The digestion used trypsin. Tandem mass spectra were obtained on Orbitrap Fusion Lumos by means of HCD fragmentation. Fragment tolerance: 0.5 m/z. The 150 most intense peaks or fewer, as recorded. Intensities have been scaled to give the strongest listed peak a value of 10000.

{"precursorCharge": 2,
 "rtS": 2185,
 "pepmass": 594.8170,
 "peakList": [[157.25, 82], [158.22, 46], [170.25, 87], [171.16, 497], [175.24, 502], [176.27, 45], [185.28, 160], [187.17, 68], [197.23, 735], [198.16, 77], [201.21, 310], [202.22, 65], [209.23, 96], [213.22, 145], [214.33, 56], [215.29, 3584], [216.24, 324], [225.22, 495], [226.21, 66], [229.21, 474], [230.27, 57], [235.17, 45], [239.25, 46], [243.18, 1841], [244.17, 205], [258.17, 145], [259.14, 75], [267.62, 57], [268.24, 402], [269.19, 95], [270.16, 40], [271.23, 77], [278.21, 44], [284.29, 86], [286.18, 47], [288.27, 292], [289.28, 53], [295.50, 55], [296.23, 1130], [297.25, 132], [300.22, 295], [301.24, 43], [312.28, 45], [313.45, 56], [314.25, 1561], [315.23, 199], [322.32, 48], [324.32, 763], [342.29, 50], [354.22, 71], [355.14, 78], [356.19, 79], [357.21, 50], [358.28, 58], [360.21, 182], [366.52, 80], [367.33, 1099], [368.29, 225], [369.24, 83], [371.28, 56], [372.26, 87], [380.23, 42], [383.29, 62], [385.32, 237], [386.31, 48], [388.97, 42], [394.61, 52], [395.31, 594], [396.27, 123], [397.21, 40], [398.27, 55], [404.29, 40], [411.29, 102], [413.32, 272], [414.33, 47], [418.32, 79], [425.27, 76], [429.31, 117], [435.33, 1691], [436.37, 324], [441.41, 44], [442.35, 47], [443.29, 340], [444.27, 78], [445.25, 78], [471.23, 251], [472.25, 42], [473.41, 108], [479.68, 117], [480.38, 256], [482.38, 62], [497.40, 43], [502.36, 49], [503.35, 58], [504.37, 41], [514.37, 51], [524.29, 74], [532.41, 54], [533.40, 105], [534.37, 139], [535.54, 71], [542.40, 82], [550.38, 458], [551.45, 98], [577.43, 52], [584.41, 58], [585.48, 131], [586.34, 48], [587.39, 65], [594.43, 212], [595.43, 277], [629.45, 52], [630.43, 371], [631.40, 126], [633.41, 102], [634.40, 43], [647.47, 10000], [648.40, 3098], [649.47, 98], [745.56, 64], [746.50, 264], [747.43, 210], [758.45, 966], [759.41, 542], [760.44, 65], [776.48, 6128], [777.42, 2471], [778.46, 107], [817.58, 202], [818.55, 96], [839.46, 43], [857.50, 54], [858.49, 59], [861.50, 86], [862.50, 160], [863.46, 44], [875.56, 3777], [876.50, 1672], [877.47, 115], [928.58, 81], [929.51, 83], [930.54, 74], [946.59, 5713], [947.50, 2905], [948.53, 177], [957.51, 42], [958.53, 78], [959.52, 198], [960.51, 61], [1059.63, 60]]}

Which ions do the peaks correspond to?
{"647.47": "y(5)", "776.48": "y(6)", "946.59": "y(8)", "875.56": "y(7)", "215.29": "a(2)", "648.40": "y(5) 13C", "947.50": "y(8) 13C", "777.42": "y(6) 13C", "243.18": "b(2)", "435.33": "y(3)", "876.50": "y(7) 13C", "314.25": "b(3)", "296.23": "b(3)-H2O", "758.45": "y(6)-H2O", "324.32": "y(5)^2+", "395.31": "b(4)-H2O", "175.24": "y(1)", "225.22": "b(2)-H2O", "550.38": "y(4)", "630.43": "y(5)-NH3", "436.37": "y(3) 13C", "288.27": "y(2)", "413.32": "b(4)", "385.32": "a(4)", "631.40": "y(5)-NH3 13C", "396.27": "b(4)-H2O 13C", "551.45": "y(4) 13C", "414.33": "b(4) 13C"}

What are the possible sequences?
ELAVEPDFLR [very strong]

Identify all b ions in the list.
b2, b3 and b4.

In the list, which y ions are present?
y1, y2, y3, y4, y5, y6, y7 and y8.